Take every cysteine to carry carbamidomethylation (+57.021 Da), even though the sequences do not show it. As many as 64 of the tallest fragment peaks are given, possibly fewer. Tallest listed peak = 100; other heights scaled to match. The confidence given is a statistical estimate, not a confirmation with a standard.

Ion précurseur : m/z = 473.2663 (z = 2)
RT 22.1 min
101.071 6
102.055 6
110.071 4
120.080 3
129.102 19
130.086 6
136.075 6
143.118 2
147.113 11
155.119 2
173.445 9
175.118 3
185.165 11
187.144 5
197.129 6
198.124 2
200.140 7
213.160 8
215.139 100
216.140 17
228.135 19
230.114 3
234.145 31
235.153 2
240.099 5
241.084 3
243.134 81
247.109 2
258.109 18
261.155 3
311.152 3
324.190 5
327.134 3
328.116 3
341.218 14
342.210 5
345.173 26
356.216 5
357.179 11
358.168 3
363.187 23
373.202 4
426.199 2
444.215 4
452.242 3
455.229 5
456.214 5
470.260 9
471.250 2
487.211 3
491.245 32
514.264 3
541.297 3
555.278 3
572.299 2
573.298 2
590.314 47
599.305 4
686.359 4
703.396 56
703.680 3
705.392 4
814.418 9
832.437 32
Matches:
1. IEIVQESK (0.99)
PTMs: none; Molecular formula: C41H72N10O15; Calculated mass: 944.5179 Da; Precursor mass error: +0.2 ppm; Share of listed intensity explained: 79%; Cleavages seen: 7 of 7; From protein: Fe(3+) ions import ATP-binding protein FbpC (fbpC, Q8RGC8); Residues: 318-325; Organism: Fusobacterium nucleatum; Neutral mass: 944.518 Da
Peak assignments:
- 101.071: imm(Q)
- 102.055: imm(E)
- 129.102: y1-H2O
- 130.086: y1-NH3
- 147.113: y1
- 185.165: int. IV-CO
- 200.140: int. VQ-CO
- 213.160: int. IV
- 215.139: a2
- 228.135: int. VQ
- 230.114: int. QE-CO
- 234.145: y2
- 240.099: int. QE-H2O
- 243.134: b2
- 258.109: int. QE
- 341.218: int. IVQ
- 345.173: y3-H2O
- 356.216: b3
- 357.179: int. VQE
- 363.187: y3
- 470.260: int. EIVQ
- 491.245: y4
- 572.299: y5-H2O
- 590.314: y5
- 703.396: y6
- 832.437: y7

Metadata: Organism(s): Fusobacterium nucleatum subsp. nucleatum ATCC 23726. The sample: strain: ATCC 23726. Proteins were cut into peptides with trypsin. MS2 spectra: HCD, acquired on Orbitrap Fusion.